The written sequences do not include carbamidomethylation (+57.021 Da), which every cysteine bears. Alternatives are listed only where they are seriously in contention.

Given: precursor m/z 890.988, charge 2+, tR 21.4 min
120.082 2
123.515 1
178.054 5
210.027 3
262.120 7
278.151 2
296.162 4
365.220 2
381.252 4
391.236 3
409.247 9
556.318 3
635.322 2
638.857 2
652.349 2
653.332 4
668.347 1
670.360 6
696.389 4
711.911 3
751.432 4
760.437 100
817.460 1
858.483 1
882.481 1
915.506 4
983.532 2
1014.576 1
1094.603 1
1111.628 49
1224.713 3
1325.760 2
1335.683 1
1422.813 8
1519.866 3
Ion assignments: 760.44 y16²⁺, 1111.63 y12, 409.25 int(PPTI), 1422.81 y15, 262.12 b2, 670.36 b6, 915.51 y10, 751.43 y16-H2O²⁺, 296.16 int(PPT), 653.33 b6-NH3, 711.91 y15²⁺, 556.32 y12²⁺, 1224.71 y13, 1519.87 y16, 1325.76 y14, 652.35 b6-H2O, 278.15 int(PPT-H2O), 120.08 imm. F, 882.48 parent-NH3²⁺, 817.46 y17²⁺, 1014.58 y11, 1094.60 y12-NH3, 858.48 y9
Potential peptides:
  FNPPTIPVGGAATGTRPK [0.99]
Modified residues: none
Elemental formula: C80H129N23O23
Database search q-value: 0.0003
Termini: one end was not made by the enzyme
Order not shown by the fragments: G10-K18

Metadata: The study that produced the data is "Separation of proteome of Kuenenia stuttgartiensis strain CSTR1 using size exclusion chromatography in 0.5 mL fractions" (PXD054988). This sample is of Candidatus Kuenenia stuttgartensis origin. Experimental condition: run type: fraction series; strain: CSTR1; material: cell extract; extract: size exclusion fraction F3 (0.5 mL); fraction: F3. Protease used: trypsin. Fragmentation: HCD; instrument: Orbitrap Fusion.